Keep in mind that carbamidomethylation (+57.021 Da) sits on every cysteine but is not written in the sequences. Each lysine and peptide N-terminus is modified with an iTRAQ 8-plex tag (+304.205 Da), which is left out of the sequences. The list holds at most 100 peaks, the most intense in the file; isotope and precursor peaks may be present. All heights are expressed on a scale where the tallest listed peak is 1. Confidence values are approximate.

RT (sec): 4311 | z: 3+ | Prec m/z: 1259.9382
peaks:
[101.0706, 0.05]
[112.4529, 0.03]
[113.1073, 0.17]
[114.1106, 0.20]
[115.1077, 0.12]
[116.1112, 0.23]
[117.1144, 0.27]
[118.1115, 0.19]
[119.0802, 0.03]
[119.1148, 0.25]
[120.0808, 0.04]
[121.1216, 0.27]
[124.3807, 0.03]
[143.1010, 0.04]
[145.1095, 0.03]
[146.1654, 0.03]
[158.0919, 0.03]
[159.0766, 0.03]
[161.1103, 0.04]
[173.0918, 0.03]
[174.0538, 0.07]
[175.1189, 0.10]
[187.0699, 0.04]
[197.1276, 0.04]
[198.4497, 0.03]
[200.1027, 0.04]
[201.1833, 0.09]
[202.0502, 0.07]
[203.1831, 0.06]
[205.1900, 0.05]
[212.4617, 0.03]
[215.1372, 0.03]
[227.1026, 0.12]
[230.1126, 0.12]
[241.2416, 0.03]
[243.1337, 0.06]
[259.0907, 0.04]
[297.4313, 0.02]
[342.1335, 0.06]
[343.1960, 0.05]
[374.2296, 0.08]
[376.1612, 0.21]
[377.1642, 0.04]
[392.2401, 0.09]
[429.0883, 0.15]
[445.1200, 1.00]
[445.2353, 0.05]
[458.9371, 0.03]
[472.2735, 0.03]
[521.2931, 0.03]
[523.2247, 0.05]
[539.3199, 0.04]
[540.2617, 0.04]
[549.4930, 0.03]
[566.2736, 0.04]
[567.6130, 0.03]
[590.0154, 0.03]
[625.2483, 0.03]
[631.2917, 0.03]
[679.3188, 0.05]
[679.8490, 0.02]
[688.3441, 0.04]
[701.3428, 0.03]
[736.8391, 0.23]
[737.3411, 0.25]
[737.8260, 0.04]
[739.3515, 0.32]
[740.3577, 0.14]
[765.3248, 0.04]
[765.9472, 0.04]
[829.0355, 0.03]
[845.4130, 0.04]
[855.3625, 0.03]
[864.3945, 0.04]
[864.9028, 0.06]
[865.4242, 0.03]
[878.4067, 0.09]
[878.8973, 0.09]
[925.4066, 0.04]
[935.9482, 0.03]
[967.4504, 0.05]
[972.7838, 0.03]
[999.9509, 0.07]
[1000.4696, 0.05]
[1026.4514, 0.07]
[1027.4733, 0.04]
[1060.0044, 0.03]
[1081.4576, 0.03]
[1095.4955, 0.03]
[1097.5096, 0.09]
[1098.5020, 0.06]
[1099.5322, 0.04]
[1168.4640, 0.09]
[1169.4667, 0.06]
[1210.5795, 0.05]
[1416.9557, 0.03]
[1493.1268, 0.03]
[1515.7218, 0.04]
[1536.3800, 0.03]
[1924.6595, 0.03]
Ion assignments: imm(Q) = 101.0706 | tag reporter = 113.1073 | tag reporter = 114.1106 | tag reporter = 115.1077 | tag reporter = 116.1112 | tag reporter = 117.1144 | tag reporter = 118.1115 | tag reporter = 119.1148 | tag reporter = 121.1216 | y1-NH3 = 158.0919 | y1 = 175.1189 | PED internal = 342.1335 | LTQ internal = 343.1960 | y2-NH3 = 376.1612 | y2-NH3 isotope = 377.1642 | b1 = 392.2401 | b2-H2O = 521.2931 | y3-NH3 = 523.2247 | b2 = 539.3199 | y3 = 540.2617 | b6++ = 566.2736 | PEDGPE internal = 625.2483 | b8++ = 679.3188 | b9++ = 736.8391 | b9++ isotope = 737.3411 | y5 = 739.3515 | y5 isotope = 740.3577 | b10++ = 765.3248 | b12++ = 878.4067 | b12++ isotope = 878.8973 | y7 = 925.4066 | b5-NH3 = 967.4504 | y8 = 1026.4514 | y9 = 1097.5096 | y9 isotope = 1098.5020 | y10 = 1210.5795
ID: SFCERFPEDGPELEEVLTQLATADAQFW[+31.9898]R (fairly confident)
PTMs: dioxidation on W28
Molecular formula: C160[13C]7H249N42[15N]O55S
Theoretical neutral mass: 3776.7935 Da
Error: -0.2 ppm
Explained intensity: 53%
Bonds covered: 14 of 28
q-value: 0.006
Precursor neutral mass: 3776.793 Da
Residues whose order the peaks leave open: C3-F6, P7-E8, P11-E12, L13-Q19, A23-D24, A25-Q26, F27-W28

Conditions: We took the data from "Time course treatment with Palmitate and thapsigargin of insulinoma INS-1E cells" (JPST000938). The sample under study is from Rattus rattus. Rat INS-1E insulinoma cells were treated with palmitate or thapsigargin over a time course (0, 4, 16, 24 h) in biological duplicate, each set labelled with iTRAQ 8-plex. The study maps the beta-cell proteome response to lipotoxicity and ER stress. Cleavage enzyme: trypsin. For these measurements the instrument was LTQ Orbitrap Velos and fragmentation was done by HCD.